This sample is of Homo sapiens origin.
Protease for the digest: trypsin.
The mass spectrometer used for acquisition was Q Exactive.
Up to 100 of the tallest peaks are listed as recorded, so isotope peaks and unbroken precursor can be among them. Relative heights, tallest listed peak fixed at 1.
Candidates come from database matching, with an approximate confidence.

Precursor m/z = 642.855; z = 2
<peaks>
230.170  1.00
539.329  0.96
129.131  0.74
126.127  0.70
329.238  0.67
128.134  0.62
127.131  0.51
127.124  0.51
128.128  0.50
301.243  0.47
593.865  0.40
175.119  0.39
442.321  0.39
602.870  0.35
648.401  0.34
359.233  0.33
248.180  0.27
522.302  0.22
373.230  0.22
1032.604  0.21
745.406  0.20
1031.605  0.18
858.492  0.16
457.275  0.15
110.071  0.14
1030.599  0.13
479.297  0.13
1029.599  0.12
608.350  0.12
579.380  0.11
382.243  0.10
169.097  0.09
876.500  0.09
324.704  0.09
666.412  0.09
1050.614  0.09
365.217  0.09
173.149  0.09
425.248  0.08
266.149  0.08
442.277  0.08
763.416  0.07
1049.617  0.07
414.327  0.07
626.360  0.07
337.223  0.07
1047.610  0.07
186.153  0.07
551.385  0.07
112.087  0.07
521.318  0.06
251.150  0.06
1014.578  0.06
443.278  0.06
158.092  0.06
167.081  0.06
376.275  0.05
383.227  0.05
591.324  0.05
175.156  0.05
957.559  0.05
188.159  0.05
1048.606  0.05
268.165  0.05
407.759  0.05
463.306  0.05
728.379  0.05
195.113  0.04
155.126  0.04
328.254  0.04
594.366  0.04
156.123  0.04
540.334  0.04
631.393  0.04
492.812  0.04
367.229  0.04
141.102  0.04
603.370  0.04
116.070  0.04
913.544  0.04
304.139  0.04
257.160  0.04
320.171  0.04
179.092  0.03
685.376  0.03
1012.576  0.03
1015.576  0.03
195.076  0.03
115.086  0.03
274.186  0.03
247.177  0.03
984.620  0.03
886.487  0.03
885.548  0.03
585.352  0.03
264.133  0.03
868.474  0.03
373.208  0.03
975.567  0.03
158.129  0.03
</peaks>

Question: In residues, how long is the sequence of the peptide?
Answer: A total of 9 residues.

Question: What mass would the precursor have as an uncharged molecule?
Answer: The calculation (m/z − 1.00728) × 2 returns 1283.695 Da.

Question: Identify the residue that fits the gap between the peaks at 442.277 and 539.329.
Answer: Taking the difference yields 97.052, in agreement with proline (P), residue mass 97.053.

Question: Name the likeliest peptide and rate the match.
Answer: [TMT6plex]-VLHS[Phospho]PPAVR
How sure: high, 99%

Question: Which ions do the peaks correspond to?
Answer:
immonium H 110.071
immonium R-NH3 112.087
tag reporter 126.127
tag reporter 127.124
tag reporter 127.131
tag reporter 128.128
tag reporter 128.134
tag reporter 129.131
int. PA-CO 141.102
y1-NH3 158.092
int. PA 169.097
y1 175.119
int. PP 195.113
cleaved tag 230.170
int. LH 251.150
y2-NH3 257.160
int. PPA 266.149
int. PAV 268.165
y2 274.186
a1 301.243
b4-H3PO4 2+ 324.704
b1 329.238
int. PPAV 365.217
y7-H3PO4 2+ 373.208
b5-H3PO4 2+ 373.230
a2 414.327
y4-NH3 425.248
y4 442.277
b2 442.321
b7-H3PO4 2+ 457.275
y5-NH3 522.302
y5 539.329
y5 M+1 540.334
a3 551.385
b3 579.380
precursor-H3PO4 2+ 593.865
precursor-H3PO4 2+ M+1 594.366
y6-H3PO4 608.350
b4-H3PO4 648.401
y7-H3PO4 745.406
y8-H3PO4 858.492
b7-H3PO4 913.544

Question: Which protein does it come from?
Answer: Microtubule cross-linking factor 1 (MTCL1, Q9Y4B5), residues 1511 to 1519.

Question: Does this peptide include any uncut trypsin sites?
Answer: Count: 0.

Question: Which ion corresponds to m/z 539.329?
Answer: The m/z 539.329 peak is y5, meaning the last 5 residues (PPAVR), charge 1+.

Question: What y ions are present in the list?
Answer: y1, y2, y4 and y5.